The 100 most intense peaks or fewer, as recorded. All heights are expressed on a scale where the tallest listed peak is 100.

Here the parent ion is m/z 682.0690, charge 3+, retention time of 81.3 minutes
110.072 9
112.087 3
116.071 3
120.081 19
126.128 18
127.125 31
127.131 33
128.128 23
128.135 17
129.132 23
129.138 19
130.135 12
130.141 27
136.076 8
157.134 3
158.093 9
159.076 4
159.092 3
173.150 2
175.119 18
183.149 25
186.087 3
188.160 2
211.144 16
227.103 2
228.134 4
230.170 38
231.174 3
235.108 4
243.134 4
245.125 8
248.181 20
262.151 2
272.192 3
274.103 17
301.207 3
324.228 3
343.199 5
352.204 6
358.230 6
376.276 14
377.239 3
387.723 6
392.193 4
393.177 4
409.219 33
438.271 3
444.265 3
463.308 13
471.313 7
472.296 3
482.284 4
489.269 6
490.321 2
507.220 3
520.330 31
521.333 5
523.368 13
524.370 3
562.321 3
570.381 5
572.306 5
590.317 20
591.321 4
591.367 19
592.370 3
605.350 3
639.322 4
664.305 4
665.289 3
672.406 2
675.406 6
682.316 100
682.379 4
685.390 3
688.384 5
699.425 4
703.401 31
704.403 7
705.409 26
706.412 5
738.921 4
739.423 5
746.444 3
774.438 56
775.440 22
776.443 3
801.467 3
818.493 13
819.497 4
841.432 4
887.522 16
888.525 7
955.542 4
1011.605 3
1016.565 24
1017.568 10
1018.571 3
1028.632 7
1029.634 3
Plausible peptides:
1. [TMT6plex]-AGMTLAIEPILNAGSK[TMT6plex]	99%
Modified residues: a TMT 6/10/11-plex tag on the N-terminus and a TMT 6/10/11-plex tag on K16
Elemental formula: C85[13C]8H160N20[15N]2O26S
Calculated mass: 2043.1804 Da
Precursor mass error: +2.3 ppm
Intensity explained: 65%
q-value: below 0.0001
Residues the ladder does not order: P9-I10
Ions assigned: {"126.128": "reporter ion", "127.125": "reporter ion", "127.131": "reporter ion", "128.128": "reporter ion", "128.135": "reporter ion", "129.132": "reporter ion", "129.138": "reporter ion", "130.135": "reporter ion", "130.141": "reporter ion", "158.093": "NA-CO internal", "183.149": "PI-CO internal", "186.087": "NA internal", "211.144": "PI internal", "227.103": "EP internal", "228.134": "LN internal", "230.170": "intact tag", "231.174": "intact tag isotope", "243.134": "IE internal", "301.207": "b1", "324.228": "PIL internal", "358.230": "b2", "376.276": "y1", "438.271": "PILN internal", "463.308": "y2", "489.269": "b3", "520.330": "y3", "521.333": "y3 isotope", "562.321": "a4", "572.306": "b4-H2O", "590.317": "b4", "591.321": "b4 isotope", "591.367": "y4", "592.370": "y4 isotope", "675.406": "a5", "685.390": "b5-H2O", "688.384": "y5-NH3", "703.401": "b5", "704.403": "b5 isotope", "705.409": "y5", "706.412": "y5 isotope", "746.444": "a6", "774.438": "b6", "775.440": "b6 isotope", "776.443": "b6 2nd isotope", "801.467": "y6-NH3", "818.493": "y6", "819.497": "y6 isotope", "887.522": "b7", "888.525": "b7 isotope", "1011.605": "y8-NH3", "1016.565": "b8", "1017.568": "b8 isotope", "1018.571": "b8 2nd isotope", "1028.632": "y8", "1029.634": "y8 isotope"}
Looks chimeric with: [TMT6plex]-QLVEQAGISNAAFVEVPFDHLGR, 4+, precursor 682.37. Ions: y1 175.119, b2 471.313, y4 482.284, b3 570.381, b4 699.425, y7 841.432, b7 955.542

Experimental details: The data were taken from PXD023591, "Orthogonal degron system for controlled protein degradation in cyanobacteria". The analysed material came from Synechococcus elongatus PCC 7942 = FACHB-805. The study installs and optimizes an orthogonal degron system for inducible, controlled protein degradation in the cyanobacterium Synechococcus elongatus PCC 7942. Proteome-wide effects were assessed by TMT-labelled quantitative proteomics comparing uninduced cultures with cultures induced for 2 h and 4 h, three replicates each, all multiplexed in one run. Sample conditions: strain: PCC 7942; method: TMT labelling, nanoLC-MS/MS Q Exactive HF-X, HCD DDA; mixed conditions: uninduced, 2 h induced, 4 h induced degron system (3 replicates each). Proteolytic enzyme: trypsin.